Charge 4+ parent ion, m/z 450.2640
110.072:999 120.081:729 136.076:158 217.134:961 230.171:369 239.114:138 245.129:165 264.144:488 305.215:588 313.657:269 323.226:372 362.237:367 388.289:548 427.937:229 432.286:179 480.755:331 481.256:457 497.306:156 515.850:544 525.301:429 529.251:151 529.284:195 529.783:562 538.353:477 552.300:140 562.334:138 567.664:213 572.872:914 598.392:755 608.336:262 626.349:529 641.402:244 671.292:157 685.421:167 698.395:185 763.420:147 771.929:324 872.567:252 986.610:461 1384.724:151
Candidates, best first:
  PFGNTHNK[TMTpro]FK[TMTpro] (secure, 99%)
Molecular formula: C71[13C]14H130N18[15N]4O20 | Cleavages seen: 6 of 9 | Protein match: Creatine kinase M-type (Ckm, P07310) | Protein's organism: Mus musculus | Precursor neutral mass: 1797.027 Da
Assignments: imm(H) (110.072), a2 (217.134), y4^2+ (572.872), y2 (598.392), imm(F) (120.081), intact tag (305.215), y3^2+ (515.850), y5^2+ (641.402), y5^3+ (427.937), y9^3+ (567.664), b2 (245.129)

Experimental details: Organism: Mus musculus. Sample conditions: material: heart. The digesting enzyme was trypsin. Instrument and fragmentation method: Orbitrap Fusion Lumos, HCD.